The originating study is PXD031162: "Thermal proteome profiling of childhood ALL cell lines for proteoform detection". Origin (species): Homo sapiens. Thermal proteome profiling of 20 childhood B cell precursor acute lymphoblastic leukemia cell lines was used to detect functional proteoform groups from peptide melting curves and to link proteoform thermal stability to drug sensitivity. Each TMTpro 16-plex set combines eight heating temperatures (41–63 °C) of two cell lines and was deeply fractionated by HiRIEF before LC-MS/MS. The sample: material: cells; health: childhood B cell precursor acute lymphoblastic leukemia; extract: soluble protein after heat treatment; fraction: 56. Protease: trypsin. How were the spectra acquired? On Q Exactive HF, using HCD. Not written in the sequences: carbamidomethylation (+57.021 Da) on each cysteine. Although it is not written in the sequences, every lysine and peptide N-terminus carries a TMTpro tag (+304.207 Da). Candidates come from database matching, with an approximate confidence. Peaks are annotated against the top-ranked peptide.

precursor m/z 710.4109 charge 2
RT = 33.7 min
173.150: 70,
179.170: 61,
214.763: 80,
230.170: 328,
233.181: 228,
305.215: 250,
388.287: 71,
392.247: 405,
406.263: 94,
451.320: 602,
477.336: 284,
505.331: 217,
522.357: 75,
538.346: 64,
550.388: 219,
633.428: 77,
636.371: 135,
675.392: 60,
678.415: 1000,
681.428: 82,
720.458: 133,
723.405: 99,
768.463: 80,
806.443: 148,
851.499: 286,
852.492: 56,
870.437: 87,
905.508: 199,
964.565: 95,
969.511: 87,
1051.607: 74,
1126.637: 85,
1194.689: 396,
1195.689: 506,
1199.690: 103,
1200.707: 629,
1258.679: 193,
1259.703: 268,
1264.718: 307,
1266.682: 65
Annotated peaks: y1 +K at 451.320, y2 +V at 550.388, b1 +S at 392.247, b2 +I at 505.331, b3 +M at 636.371, b4 +S at 723.405, b5 +M[+15.9949] at 870.437, b6 +V at 969.511, y3-CH4SO at 633.428, y4-CH4SO at 720.458, y5-CH4SO at 851.499, b5-CH4SO at 806.443, b6-CH4SO at 905.508, a2 at 477.336, precursor-CH4SO^2+ at 678.415, cleaved tag at 305.215
Peptide call: SIMSM[+15.9949]VK
Match probability: 0.50
Next best: SIM[+15.9949]SMVK, 0.50
Species: Homo sapiens